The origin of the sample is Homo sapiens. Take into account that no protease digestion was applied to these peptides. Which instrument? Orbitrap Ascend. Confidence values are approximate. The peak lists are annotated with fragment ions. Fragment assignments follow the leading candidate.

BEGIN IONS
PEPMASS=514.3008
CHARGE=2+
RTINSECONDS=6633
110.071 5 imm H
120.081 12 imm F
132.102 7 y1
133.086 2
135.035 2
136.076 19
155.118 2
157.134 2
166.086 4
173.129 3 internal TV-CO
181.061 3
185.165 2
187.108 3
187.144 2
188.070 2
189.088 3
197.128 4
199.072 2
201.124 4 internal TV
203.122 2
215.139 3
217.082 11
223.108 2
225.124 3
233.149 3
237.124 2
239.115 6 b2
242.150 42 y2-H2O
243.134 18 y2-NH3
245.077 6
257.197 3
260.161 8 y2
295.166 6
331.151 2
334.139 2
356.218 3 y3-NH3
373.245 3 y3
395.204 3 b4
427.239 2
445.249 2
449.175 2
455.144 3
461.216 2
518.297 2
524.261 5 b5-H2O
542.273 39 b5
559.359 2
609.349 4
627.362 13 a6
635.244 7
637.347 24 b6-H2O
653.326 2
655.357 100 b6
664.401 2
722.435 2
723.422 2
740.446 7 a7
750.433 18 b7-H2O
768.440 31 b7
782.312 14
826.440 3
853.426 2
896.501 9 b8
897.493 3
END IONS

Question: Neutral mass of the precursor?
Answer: 1026.587 Da; that is (m/z − 1.00728) times 2.

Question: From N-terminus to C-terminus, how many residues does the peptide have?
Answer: 9 residues long.

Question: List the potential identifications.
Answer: {"HTVGFILQL": 0.99}

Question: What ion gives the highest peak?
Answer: The signal at m/z 655.357 corresponds to b6, namely the first 6 residues (HTVGFI), charge 1+.

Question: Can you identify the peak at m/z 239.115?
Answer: m/z 239.115 = b2; the first 2 residues (HT), charge 1+.

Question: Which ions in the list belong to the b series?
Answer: b2, b4, b5, b6, b7 and b8.

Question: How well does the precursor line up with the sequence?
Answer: The m/z calculates to 514.3004, so the error is +0.8 ppm.